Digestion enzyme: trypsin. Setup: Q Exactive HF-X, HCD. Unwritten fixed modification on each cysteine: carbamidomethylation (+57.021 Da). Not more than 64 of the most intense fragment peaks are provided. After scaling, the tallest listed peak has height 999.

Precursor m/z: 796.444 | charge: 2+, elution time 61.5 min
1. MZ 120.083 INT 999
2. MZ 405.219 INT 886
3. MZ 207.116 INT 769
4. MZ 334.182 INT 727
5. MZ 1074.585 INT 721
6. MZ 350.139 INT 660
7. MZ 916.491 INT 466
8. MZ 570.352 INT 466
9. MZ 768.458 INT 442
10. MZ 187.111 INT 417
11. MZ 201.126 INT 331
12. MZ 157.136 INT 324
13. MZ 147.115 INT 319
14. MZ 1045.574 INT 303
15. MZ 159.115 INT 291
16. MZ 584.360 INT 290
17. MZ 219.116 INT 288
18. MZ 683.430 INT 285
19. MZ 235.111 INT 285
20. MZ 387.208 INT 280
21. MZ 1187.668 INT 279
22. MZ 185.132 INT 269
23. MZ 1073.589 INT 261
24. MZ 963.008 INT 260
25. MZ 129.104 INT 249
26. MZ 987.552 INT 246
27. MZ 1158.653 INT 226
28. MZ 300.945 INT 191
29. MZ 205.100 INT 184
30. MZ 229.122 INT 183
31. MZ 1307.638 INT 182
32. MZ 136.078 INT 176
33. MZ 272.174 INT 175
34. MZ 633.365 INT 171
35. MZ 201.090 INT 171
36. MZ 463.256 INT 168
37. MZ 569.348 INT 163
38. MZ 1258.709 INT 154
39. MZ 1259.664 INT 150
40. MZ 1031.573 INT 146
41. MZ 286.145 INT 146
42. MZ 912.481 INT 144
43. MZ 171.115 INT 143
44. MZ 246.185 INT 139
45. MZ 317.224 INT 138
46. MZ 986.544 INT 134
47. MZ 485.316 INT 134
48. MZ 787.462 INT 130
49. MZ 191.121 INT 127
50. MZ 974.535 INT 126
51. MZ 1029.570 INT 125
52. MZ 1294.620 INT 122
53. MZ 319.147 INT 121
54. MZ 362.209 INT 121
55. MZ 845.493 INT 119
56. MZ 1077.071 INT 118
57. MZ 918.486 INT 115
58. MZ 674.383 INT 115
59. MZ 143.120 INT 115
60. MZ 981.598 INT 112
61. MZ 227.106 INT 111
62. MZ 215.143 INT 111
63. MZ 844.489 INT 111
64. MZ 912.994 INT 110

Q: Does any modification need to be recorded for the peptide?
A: Yes. Present: deamidation on N10.

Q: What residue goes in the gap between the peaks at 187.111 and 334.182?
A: The residue mass of phenylalanine (F) is 147.068, which matches the gap of 147.071.

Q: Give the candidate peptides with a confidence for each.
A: SVFAISAEIN(+0.98)ELAVK
Certainty: 95%

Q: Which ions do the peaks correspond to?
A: 120.083 imm(F), 129.104 y1-H2O, 147.115 y1, 159.115 a2, 187.111 b2, 246.185 y2, 317.224 y3, 334.182 b3, 387.208 b4-H2O, 405.219 b4, 674.383 y6, 787.462 y7, 987.552 y9, 1074.585 y10, 1187.668 y11, 1258.709 y12

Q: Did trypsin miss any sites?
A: The peptide contains none.